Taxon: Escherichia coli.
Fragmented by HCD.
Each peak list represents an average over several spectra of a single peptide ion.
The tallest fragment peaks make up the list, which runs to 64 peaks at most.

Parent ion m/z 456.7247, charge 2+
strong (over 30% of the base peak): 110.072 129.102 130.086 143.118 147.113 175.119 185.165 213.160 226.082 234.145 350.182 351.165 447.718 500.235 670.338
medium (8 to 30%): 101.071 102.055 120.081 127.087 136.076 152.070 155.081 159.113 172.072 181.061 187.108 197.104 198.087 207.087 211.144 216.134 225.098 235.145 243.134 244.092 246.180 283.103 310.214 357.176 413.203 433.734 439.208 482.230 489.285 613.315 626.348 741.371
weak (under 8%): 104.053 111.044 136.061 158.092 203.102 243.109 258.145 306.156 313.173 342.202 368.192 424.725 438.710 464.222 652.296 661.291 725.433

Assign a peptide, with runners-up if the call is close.
QNGISY(ox)SK, probability 0.99

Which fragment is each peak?
101.071 a1 | 129.102 y1-H2O | 130.086 y1-NH3 | 136.076 immonium Y | 147.113 y1 | 216.134 y2-H2O | 225.098 b2-H2O | 226.082 b2-NH3 | 234.145 y2 | 235.145 y2+i | 243.109 b2 | 258.145 internal-GIS | 283.103 b3-NH3 | 413.203 b4 | 447.718 parent-H2O(2+) | 482.230 b5-H2O | 500.235 b5 | 613.315 y5 | 661.291 b6-H2O | 670.338 y6